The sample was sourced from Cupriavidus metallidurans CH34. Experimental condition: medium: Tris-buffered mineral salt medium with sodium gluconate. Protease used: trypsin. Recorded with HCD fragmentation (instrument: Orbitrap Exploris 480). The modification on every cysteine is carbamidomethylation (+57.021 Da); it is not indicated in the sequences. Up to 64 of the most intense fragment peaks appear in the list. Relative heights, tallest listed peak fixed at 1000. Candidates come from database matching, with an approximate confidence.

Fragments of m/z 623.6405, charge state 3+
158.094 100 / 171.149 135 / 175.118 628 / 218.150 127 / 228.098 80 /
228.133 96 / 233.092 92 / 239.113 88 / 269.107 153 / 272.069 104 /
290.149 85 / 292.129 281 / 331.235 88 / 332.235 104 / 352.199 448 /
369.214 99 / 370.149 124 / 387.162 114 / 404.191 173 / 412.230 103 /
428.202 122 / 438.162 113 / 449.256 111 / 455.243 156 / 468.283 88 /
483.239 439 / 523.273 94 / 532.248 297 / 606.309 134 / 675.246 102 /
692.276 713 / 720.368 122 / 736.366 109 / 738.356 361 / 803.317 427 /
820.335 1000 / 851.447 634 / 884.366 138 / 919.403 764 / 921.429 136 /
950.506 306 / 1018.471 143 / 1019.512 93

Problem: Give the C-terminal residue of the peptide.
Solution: Arginine, i.e. R.

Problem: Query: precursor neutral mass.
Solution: Using (m/z − 1.00728) × 3, the mass is 1867.900 Da.

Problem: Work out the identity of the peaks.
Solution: 175.118 -> y1 | 290.149 -> y2 | 404.191 -> y3 | 532.248 -> y4 | 692.276 -> y5 | 820.335 -> y6 | 919.403 -> y7 | 1018.471 -> y8 | 352.199 -> b3 | 483.239 -> b4 | 738.356 -> b7 | 851.447 -> b8 | 950.506 -> b9 | 158.094 -> y1-NH3 | 387.162 -> y3-NH3 | 675.246 -> y5-NH3 | 803.317 -> y6-NH3 | 455.243 -> a4 | 228.133 -> internal-VQ | 239.113 -> internal-TH | 269.107 -> internal-HM | 369.214 -> internal-PTGI | 468.283 -> internal-PTGIV

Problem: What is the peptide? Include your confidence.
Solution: ITHMPTGIVVQCQNDR (firm, 99%)

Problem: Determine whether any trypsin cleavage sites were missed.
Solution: No missed sites.

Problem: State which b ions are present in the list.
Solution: b3, b4, b7, b8 and b9.